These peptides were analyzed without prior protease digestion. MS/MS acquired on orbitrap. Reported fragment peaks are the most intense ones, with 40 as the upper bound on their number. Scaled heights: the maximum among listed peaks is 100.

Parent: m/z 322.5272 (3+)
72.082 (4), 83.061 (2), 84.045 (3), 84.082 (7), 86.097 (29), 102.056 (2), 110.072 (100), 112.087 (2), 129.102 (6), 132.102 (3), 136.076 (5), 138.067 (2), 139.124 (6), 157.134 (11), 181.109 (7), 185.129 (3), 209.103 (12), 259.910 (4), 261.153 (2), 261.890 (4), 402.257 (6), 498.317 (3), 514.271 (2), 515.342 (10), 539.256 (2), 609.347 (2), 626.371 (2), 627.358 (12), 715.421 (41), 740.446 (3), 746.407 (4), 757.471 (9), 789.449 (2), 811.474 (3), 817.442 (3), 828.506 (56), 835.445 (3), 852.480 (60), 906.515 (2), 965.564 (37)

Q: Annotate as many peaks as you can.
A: 132.102 -> y1 +L; 515.342 -> y4 +RRA; 757.471 -> y6 +IE; 828.506 -> y7 +A; 209.103 -> b2 +HA; 185.129 -> y2-H2O; 498.317 -> y4-NH3; 626.371 -> y5-H2O; 627.358 -> y5-NH3; 740.446 -> y6-NH3; 811.474 -> y7-NH3; 746.407 -> b6-NH3; 817.442 -> b7-NH3; 181.109 -> a2; 965.564 -> prec; 84.045 -> imm E-H2O; 86.097 -> imm L/I; 102.056 -> imm E; 110.072 -> imm H; 112.087 -> imm R-NH3

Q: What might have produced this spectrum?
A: {"HAIERRAL": "very strong"}

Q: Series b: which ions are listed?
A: b2.